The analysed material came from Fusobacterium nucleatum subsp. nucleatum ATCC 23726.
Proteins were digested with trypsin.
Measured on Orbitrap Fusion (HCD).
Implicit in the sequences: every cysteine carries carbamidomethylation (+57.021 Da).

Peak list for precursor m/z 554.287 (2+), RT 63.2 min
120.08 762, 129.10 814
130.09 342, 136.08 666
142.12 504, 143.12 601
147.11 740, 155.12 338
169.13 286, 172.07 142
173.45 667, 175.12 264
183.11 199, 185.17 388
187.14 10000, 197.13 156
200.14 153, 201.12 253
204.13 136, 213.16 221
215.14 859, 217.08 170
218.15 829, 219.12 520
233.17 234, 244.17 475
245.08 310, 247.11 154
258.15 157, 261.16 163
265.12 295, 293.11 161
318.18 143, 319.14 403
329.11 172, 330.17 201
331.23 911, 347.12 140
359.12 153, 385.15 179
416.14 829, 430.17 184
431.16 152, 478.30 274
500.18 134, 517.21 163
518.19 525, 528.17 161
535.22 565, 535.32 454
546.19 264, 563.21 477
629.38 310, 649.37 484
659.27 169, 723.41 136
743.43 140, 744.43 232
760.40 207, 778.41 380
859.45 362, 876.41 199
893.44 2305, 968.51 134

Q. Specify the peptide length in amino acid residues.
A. Peptide length = 10 residues.

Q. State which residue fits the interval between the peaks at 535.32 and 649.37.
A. The observed gap, 114.05, agrees with the residue mass of asparagine (N), 114.04.

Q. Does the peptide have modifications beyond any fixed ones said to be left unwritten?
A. None to report.

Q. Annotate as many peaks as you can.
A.
* 147.11 = y1 +K
* 218.15 = y2 +A
* 331.23 = y3 +L
* 478.30 = y4 +F
* 535.32 = y5 +G
* 649.37 = y6 +N
* 778.41 = y7 +E
* 893.44 = y8 +D
* 215.14 = b2 +TI
* 330.17 = b3 +D
* 129.10 = y1-H2O
* 130.09 = y1-NH3
* 200.14 = y2-H2O
* 201.12 = y2-NH3
* 760.40 = y7-H2O
* 876.41 = y8-NH3
* 197.13 = b2-H2O
* 187.14 = a2
* 172.07 = internal NG
* 217.08 = internal DE-CO
* 233.17 = internal FL-CO
* 245.08 = internal DE
* 261.16 = internal FL
* 318.18 = internal GFL
* 319.14 = internal NGF
* 359.12 = internal DEN
* 416.14 = internal DENG
* 120.08 = immonium F

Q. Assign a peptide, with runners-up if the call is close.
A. {"TIDENGFLAK": "very strong"}

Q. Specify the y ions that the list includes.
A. y1, y2, y3, y4, y5, y6, y7 and y8.

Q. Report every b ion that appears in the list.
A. b2 and b3.

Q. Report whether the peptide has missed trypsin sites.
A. None were missed.

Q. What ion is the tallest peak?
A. Identity of m/z 187.14: a2 - the first 2 residues (TI), charge 1+, minus CO.